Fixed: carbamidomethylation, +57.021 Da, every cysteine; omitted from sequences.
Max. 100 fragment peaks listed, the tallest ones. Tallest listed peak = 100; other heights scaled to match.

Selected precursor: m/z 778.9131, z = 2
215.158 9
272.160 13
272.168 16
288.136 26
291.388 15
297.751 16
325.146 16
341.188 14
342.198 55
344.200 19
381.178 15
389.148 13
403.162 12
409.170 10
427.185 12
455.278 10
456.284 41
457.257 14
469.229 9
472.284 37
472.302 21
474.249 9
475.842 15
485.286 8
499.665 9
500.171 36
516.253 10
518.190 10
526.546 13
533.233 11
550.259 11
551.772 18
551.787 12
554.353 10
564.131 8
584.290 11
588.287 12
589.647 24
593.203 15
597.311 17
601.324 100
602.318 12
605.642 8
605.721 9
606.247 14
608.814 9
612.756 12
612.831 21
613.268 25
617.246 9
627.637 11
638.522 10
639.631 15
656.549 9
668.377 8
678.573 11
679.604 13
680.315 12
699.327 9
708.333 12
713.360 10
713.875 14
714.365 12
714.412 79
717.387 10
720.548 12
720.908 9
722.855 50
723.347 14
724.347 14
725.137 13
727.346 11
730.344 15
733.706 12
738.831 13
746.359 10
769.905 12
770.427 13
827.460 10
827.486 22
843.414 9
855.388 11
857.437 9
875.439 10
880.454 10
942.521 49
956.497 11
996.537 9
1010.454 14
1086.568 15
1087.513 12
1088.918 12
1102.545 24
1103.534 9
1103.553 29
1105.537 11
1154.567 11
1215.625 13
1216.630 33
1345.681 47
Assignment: LVELCDLIESIPR
Certainty: 0.99
Mods: only the fixed ones
Theoretical neutral mass: 1555.8280 Da
Matched intensity: 34%
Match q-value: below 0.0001
Observed mass: 1555.812 Da
Order not fixed by the main ion series: L1-E3, S10-I11, P12-R13
Matched peaks:
mz,ion
272.17,y2
342.20,b3
403.16,ELC internal
455.28,b4
472.28,y4
551.79,y9++
584.29,y5-NH3
597.31,b5-H2O
601.32,y5
713.36,y12-H2O++
713.88,y12-NH3++
714.41,y6
730.34,b6
769.91,precursor-H2O++
827.49,y7
843.41,b7
942.52,y8
956.50,b8
1102.55,y9
1103.55,y9 M+1
1154.57,b10-H2O
1215.63,y10

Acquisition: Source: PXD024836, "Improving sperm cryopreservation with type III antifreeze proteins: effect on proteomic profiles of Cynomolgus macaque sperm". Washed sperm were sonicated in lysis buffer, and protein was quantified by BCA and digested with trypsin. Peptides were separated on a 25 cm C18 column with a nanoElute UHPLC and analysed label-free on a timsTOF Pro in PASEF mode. Conditions of this sample: organism: Macaca fascicularis; material: sperm. Digested with trypsin. Instrument | timsTOF Pro.